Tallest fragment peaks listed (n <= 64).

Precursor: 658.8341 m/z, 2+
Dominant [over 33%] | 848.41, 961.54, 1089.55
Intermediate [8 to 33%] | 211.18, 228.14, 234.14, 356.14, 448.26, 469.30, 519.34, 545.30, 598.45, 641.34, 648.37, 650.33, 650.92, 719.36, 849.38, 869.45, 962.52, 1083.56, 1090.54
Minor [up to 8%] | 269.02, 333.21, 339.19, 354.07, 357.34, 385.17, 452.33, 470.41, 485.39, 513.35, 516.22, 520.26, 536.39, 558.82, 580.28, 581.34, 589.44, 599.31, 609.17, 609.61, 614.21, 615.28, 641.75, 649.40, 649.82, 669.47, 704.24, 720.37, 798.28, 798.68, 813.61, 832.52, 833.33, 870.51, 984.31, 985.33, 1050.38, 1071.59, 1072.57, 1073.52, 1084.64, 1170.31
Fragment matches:
211.18: b2-17
228.14: b2
234.14: y2
333.21: y3
339.19: b3-17
356.14: b3
448.26: y4
452.33: b4-17
469.30: b4
470.41: b4 M+1
519.34: y5
520.26: y5 M+1
545.30: y10^2+
580.28: b5-18
598.45: b5
599.31: b5 M+1
641.34: a6
648.37: y6
649.40: y6 M+1
649.82: precursor-18^2+
669.47: b6
719.36: y7
720.37: y7 M+1
798.28: b7
848.41: y8
849.38: y8 M+1
869.45: b8
870.51: b8 M+1
961.54: y9
962.52: y9 M+1
1071.59: y10-18
1072.57: y10-17
1073.52: y10-17 M+1
1083.56: b10
1084.64: b10 M+1
1089.55: y10
1090.54: y10 M+1
Putative peptide: VQQLEAEADVSK [0.99]
Modified residues: none; Chemical formula: C55H93N15O22; Calculated mass: 1315.6620 Da; Error: -6.3 ppm; Bonds covered: 9 of 11; Protein: PspA/IM30 family protein (AB1Y20_021106, A0AB34JJG1); Residues: 215-226; Species: Prymnesium parvum; Observed mass: 1315.654 Da; Residues whose order the peaks leave open: V1-Q2, S11-K12

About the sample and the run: The specimen is from Prymnesium parvum. Sample conditions: strain: 12B1; material: lyophilized cell pellet; extract: tryptic peptides (urea/SDS lysate). Digestion of the proteins employed trypsin. Mass spectrometer: Orbitrap Fusion. Fragmentation method: CID. MS2 resolution: low (0.5 m/z tolerance).